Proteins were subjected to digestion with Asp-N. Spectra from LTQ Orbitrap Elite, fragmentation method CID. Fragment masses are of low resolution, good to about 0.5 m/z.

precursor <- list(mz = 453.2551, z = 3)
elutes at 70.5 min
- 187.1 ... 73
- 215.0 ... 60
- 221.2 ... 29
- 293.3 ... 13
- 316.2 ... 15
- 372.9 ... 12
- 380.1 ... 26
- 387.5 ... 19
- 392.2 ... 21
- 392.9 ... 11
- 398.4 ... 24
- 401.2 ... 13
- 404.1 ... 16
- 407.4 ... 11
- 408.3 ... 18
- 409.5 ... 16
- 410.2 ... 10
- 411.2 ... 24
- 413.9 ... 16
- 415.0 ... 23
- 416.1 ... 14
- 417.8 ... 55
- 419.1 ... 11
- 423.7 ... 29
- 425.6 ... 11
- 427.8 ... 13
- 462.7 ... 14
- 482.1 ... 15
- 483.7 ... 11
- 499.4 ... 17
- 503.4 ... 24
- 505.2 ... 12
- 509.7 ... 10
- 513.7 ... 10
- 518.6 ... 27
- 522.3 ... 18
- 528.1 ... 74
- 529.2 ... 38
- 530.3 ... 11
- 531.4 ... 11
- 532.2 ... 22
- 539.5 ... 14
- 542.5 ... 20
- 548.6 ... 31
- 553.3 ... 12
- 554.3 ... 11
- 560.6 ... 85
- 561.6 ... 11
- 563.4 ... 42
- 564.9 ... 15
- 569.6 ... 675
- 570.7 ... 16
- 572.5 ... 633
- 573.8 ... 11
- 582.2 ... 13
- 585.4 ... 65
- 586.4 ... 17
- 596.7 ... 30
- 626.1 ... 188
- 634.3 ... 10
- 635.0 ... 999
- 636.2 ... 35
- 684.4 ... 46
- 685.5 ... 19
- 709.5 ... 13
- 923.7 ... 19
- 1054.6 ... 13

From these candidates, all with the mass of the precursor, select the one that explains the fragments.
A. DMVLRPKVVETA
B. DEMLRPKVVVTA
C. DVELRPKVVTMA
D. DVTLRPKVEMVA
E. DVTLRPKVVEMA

The peptide is DVTLRPKVVEMA (E).

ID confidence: very high, 99%
Fragment ions:
a2: 187.1
b2: 215.0
y2: 221.2
b4-H2O: 411.2
y11 3+: 415.0
b10-H2O 2+: 560.6
y10-H2O 2+: 563.4
b10 2+: 569.6
y10 2+: 572.5
b5: 585.4
b5 iso1: 586.4
b11-H2O 2+: 626.1
b11 2+: 635.0